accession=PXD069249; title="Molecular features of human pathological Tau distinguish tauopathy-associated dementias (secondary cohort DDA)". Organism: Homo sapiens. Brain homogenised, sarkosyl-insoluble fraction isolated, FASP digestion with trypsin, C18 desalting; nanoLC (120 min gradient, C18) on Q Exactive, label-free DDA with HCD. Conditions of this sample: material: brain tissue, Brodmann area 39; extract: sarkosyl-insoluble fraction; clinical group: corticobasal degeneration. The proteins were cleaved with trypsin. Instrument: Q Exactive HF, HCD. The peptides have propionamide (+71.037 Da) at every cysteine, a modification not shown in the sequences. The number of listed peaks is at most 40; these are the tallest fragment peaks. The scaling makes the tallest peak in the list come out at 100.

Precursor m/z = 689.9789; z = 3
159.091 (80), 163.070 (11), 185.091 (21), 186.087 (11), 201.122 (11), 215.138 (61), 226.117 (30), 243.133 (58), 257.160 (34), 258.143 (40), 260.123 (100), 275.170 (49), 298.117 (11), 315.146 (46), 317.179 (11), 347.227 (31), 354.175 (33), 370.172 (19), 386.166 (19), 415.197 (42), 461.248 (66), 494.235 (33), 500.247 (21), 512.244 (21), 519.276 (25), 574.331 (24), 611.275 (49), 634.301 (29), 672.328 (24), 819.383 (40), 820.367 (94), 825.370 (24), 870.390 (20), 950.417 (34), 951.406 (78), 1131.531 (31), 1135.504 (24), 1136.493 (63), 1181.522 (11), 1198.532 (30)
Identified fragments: y2 +SG at 163.070; y3 +P at 260.123; y8 at 870.390; b5 at 512.244; b8 +PSE at 825.370; b12 at 1198.532; y4-H2O at 370.172; b5-H2O at 494.235
Top hit: SSHSLPSEASSQPQQEQPSG - 90%
Mods: none; Explained intensity: 18%; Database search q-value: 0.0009; Protein: Isoform 2 of Synaptojanin-1 (SYNJ1, O43426-2); Residues: 1292-1311; Taxon: Homo sapiens; Order taken from the database: S1-L5, P6-E8, A9-Q12, P13-Q17, S19-G20